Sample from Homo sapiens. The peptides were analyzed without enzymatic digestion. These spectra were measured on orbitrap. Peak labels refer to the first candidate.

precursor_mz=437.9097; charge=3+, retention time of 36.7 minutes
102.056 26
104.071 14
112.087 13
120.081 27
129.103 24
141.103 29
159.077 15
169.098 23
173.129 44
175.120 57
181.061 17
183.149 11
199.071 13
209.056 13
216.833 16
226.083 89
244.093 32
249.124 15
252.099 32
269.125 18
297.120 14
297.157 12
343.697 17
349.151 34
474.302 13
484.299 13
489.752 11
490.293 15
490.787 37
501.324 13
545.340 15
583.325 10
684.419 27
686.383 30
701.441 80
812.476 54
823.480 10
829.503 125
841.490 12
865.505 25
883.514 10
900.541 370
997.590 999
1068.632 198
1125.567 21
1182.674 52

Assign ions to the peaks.
102.056: a1+ | 112.087: imm(R-NH3) | 141.103: int(AP-CO) | 169.098: int(AP) | 175.120: y1+ | 226.083: b2-H2O+ | 244.093: b2+ | 297.120: b3-H2O+ | 297.157: int(PAQ) | 484.299: y4-NH3+ | 490.293: y9-H2O++ | 490.787: y9-NH3++ | 501.324: y4+ | 583.325: y11-NH3++ | 684.419: y6-NH3+ | 701.441: y6+ | 812.476: y7-NH3+ | 829.503: y7+ | 883.514: y8-NH3+ | 900.541: y8+ | 997.590: y9+ | 1068.632: y10+ | 1182.674: y11+

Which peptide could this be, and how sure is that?
* ENAPAQSIGIRR [very high]